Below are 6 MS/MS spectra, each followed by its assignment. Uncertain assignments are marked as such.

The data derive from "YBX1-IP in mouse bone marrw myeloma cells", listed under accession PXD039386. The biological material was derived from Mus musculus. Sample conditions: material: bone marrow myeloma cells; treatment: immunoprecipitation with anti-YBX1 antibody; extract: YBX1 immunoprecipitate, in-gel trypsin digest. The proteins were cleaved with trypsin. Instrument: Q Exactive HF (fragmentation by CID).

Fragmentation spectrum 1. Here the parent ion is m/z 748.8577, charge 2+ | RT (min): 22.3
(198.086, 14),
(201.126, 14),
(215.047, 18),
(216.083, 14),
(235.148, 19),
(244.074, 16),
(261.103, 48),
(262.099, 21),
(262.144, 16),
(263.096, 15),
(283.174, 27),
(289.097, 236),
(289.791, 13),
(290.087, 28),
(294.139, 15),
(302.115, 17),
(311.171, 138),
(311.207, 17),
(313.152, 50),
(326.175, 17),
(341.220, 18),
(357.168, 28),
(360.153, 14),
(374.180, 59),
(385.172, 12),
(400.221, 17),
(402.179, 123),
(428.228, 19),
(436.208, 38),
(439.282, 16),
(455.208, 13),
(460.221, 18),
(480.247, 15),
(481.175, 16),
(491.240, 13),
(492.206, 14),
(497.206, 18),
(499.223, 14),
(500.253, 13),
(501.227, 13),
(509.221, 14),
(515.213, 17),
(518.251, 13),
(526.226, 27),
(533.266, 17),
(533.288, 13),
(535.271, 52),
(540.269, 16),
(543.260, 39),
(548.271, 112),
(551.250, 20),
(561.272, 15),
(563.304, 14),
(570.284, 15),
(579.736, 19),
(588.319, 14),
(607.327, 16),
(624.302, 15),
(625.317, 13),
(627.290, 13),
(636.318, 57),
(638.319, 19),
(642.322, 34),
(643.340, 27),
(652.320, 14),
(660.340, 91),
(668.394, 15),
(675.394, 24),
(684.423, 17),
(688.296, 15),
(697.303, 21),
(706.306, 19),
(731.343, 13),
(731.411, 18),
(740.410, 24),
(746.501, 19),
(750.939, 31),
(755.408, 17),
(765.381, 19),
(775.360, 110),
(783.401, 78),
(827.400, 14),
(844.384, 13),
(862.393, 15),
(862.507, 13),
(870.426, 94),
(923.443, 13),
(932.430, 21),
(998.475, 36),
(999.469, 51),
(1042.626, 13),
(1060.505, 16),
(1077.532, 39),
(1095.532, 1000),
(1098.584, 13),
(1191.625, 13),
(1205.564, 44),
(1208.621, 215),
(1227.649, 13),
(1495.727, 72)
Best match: (+57.02)-AC(+57.02)IPQSFTVDSSK [0.90]
Formula: C63H101N17O23S
Error: +2.1 ppm
Bond coverage: 8 of 12
Peaks accounted for:
  201.13 int. TV
  261.10 a2
  289.10 b2
  313.15 int. PQS
  374.18 a3
  402.18 b3
  436.21 y4
  460.22 int. PQSF
  518.25 y5-NH3
  535.27 y5
  548.27 y10²⁺
  627.29 b5
  636.32 y6
  660.34 int. PQSFTV
  697.30 b6-NH3
  765.38 y7-H2O
  783.40 y7
  870.43 y8
  998.48 y9
  1077.53 y10-H2O
  1095.53 y10
  1208.62 y11

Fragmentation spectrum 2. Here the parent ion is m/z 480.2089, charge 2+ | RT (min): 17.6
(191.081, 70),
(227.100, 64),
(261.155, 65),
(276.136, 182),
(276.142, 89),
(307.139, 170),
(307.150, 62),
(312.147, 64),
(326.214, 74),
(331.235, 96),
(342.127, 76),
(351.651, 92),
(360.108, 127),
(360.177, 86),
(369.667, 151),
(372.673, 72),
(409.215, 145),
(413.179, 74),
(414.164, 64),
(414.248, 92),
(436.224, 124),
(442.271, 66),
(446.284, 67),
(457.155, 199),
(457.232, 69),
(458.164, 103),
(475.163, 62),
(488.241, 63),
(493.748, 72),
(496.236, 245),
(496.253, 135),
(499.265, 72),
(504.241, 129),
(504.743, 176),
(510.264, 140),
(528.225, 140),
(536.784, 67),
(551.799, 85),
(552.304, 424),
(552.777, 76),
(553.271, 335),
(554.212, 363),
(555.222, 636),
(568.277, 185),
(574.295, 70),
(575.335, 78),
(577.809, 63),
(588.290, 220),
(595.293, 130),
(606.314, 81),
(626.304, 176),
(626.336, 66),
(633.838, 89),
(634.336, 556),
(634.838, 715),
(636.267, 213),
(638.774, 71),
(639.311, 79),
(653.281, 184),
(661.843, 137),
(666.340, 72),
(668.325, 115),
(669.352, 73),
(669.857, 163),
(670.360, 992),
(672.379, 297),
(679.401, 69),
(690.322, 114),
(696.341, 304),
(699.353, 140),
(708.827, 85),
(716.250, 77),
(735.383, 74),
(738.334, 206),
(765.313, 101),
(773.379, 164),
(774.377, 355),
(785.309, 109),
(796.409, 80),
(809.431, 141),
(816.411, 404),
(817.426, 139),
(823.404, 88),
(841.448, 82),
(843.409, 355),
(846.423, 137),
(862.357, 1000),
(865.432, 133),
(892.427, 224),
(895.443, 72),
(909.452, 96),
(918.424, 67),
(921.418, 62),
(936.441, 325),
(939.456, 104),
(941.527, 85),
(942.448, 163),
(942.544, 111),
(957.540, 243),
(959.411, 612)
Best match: PPEDDVC(+57.02)K [0.80]
Peaks accounted for:
  554.21 b5
  636.27 y5
  653.28 b6
  765.31 y6
  862.36 y7
  959.41 precursor

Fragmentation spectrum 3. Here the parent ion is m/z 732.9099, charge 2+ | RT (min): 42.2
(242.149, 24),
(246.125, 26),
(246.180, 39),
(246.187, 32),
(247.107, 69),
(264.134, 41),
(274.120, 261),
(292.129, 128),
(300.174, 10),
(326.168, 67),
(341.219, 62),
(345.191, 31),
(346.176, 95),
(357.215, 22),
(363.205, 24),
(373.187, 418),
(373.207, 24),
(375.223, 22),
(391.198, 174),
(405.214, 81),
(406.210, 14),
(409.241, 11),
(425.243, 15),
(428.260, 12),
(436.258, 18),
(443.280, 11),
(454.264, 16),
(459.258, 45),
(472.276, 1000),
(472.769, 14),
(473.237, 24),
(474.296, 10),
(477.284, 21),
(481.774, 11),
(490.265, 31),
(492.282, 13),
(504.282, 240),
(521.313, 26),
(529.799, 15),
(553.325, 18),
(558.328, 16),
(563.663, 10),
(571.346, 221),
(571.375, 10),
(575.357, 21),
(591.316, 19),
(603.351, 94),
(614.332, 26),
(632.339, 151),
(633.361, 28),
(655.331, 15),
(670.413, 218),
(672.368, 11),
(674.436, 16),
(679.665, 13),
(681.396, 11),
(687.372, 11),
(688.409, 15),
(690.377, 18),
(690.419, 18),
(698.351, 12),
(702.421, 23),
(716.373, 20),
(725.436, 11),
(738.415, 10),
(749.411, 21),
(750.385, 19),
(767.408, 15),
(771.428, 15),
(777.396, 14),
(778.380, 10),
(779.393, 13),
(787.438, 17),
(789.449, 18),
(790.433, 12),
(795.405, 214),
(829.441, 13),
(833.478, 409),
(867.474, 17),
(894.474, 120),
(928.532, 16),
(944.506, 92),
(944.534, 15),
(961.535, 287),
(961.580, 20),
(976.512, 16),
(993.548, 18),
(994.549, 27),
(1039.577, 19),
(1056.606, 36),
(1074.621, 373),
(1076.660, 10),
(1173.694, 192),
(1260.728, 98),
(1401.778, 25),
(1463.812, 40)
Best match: (+57.02)-FSVLQYVVPEVK [0.85]
Formula: C70H109N15O19
Error: +1.9 ppm
Bond coverage: 10 of 11
Peaks accounted for:
  242.15 int. LQ
  246.18 y2
  264.13 a2
  274.12 b2-H2O
  292.13 b2
  341.22 int. VLQ
  357.22 y3-H2O
  363.21 a3
  373.19 b3-H2O
  375.22 y3
  391.20 b3
  405.21 int. LQY
  425.24 int. VVPE
  454.26 y4-H2O
  459.26 int. YVVP
  472.28 y4
  490.27 int. QYVV
  504.28 b4
  571.35 y5
  614.33 b5-H2O
  632.34 b5
  670.41 y6
  767.41 a6
  777.40 b6-H2O
  778.38 b6-NH3
  795.41 b6
  833.48 y7
  894.47 b7
  944.51 y8-NH3
  961.54 y8
  976.51 b8-NH3
  993.55 b8
  1056.61 y9-H2O
  1074.62 y9
  1173.69 y10
  1260.73 y11

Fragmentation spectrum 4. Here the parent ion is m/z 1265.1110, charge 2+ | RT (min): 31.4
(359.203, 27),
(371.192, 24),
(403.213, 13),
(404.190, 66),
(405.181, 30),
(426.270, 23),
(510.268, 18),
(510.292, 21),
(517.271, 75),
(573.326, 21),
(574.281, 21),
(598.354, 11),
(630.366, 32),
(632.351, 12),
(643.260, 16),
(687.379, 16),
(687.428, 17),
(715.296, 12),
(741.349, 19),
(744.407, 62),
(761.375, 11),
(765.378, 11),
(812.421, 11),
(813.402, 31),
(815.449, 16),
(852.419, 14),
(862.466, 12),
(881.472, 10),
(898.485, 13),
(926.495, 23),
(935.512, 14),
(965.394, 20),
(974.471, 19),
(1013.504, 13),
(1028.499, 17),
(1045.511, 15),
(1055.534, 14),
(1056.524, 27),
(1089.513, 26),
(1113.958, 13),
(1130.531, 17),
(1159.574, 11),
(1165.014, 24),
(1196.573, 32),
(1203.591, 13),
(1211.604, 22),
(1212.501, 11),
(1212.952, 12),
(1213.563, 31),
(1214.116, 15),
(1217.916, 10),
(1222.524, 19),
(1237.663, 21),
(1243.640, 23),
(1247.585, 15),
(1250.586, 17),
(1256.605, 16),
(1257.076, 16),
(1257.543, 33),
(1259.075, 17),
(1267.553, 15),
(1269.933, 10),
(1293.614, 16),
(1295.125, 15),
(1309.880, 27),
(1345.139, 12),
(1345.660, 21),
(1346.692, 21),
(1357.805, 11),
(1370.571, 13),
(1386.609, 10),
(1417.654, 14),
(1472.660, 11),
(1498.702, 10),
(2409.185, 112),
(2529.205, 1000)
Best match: IAQLEEELEEE(+57.02)QGNTELINDR [0.25]; alternatively IAQLEEELE(+57.02)EEQGNTELINDR [0.05]; alternatively IAQLEEELEE(+57.02)EQGNTELINDR [0.05]
Positional isomers that this scan does not fully resolve.
Peaks accounted for, taking the likeliest candidate:
  404.19 y3
  426.27 b4
  517.27 y4
  630.37 y5
  813.40 b7
  926.50 b8
  974.47 y8
  1013.50 y9-H2O
  1055.53 b9
  1159.57 y10
  1256.61 precursor-NH3²⁺
  1345.66 y11
  1498.70 b12
  2529.21 precursor

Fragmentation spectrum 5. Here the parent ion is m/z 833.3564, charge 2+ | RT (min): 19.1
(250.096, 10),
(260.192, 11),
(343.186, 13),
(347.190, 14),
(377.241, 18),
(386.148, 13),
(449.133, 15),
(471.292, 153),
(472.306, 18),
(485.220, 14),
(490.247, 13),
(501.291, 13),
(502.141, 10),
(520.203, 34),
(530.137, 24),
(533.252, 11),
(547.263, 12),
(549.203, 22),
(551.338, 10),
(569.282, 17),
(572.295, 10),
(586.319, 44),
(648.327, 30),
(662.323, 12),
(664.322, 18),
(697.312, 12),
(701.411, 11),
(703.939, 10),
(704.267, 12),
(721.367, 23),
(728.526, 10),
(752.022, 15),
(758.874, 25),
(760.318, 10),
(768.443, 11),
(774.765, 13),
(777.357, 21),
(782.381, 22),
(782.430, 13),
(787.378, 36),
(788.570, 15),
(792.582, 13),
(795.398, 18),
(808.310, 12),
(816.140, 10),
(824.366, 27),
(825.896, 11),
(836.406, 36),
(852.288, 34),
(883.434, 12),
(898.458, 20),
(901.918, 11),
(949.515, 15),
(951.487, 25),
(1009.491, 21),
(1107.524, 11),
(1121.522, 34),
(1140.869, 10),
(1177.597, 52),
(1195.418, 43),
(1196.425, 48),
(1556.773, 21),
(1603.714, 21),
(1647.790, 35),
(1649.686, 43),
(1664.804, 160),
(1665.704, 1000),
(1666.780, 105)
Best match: C(+39.99)PEC(+57.02)GQHLDDPNLK [0.40]
Peaks accounted for:
  471.29 y4
  502.14 a4
  530.14 b4
  586.32 y5
  852.29 b7
  951.49 y8
  1195.42 b10
  1196.43 b10+i
  1665.70 precursor

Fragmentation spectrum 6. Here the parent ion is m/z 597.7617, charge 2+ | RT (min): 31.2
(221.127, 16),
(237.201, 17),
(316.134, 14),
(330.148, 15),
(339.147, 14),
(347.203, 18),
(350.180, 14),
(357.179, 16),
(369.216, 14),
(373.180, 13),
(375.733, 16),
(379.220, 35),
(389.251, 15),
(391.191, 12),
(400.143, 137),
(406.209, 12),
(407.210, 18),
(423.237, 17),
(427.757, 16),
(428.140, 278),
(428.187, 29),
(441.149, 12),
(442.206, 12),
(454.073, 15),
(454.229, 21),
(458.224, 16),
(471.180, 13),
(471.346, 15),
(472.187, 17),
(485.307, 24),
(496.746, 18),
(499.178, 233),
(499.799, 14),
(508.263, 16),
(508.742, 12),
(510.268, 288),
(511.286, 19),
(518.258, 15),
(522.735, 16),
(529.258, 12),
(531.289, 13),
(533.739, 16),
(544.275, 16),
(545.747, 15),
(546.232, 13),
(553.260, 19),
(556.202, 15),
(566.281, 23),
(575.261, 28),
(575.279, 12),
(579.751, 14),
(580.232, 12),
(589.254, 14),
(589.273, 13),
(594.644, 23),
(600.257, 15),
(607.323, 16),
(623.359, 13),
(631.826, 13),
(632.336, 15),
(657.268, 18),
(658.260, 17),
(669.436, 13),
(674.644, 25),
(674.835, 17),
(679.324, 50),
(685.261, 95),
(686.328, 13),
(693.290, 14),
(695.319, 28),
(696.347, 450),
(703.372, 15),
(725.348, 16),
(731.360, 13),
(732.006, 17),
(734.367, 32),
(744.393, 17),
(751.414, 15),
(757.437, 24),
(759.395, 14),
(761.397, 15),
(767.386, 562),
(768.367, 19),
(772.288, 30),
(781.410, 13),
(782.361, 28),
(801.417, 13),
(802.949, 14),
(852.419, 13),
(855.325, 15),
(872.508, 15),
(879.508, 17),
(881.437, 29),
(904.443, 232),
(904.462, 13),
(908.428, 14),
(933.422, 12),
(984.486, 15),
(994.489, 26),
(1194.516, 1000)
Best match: C(+39.99)FHAWSTFR [0.75]
Peaks accounted for:
  400.14 a3
  406.21 y3-NH3
  423.24 y3
  428.14 b3
  471.18 a4
  499.18 b4
  510.27 y4
  589.25 precursor-NH3²⁺
  679.32 y5-NH3
  685.26 b5
  696.35 y5
  767.39 y6
  772.29 b6
  855.33 b7-H2O
  904.44 y7
  1194.52 precursor